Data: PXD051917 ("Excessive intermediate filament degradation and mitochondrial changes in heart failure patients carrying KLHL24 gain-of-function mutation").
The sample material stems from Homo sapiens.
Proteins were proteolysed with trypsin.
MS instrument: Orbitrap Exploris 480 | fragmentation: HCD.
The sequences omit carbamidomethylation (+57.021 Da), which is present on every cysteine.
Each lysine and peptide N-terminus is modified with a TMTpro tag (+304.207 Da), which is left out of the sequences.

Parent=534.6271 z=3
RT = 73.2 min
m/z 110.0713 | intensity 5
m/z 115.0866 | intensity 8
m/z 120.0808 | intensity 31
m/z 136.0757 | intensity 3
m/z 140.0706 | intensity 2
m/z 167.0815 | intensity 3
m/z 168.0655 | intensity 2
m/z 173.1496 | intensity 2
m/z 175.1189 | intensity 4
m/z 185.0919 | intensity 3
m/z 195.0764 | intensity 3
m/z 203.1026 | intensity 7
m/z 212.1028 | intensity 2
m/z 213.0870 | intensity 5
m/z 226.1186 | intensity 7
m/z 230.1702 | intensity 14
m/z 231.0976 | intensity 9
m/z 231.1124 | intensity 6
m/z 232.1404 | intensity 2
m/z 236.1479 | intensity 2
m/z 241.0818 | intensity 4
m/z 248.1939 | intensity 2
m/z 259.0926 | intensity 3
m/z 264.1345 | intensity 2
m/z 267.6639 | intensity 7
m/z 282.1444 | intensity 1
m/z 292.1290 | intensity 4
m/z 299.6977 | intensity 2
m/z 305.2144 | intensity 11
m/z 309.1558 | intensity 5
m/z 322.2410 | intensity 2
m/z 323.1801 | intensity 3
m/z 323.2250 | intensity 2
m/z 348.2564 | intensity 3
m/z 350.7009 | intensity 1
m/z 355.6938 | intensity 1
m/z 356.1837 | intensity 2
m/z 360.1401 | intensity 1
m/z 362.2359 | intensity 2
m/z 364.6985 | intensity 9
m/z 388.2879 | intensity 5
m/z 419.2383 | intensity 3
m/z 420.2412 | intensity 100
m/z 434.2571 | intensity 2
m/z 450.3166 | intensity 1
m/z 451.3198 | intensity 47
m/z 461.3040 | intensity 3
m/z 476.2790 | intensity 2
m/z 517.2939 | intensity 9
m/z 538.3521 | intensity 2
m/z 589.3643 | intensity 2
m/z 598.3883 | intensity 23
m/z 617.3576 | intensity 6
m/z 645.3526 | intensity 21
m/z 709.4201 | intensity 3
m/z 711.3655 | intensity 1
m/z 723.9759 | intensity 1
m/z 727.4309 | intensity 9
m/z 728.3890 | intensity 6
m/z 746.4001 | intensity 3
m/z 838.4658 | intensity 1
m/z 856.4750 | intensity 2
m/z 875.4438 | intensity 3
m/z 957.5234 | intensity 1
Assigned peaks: 120.0808 (immonium F), 203.1026 (TE-CO internal), 213.0870 (TE-H2O internal), 226.1186 (PQ internal), 231.0976 (TE internal), 241.0818 (EE-H2O internal), 259.0926 (EE internal), 299.6977 (y2++), 305.2144 (tag ion), 360.1401 (TEE internal), 420.2412 (b1), 451.3198 (y1), 517.2939 (b2), 598.3883 (y2), 617.3576 (a3), 645.3526 (b3), 709.4201 (y3-H2O), 727.4309 (y3), 728.3890 (b4-H2O), 746.4001 (b4), 838.4658 (y4-H2O), 856.4750 (y4), 875.4438 (b5), 957.5234 (y5)
Potential peptides:
  DPQTEEFK | 0.99
Mods: only the fixed ones | Precursor mass error: +0.1 ppm | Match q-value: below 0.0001 | Organism: Homo sapiens | Residues the ladder does not order: none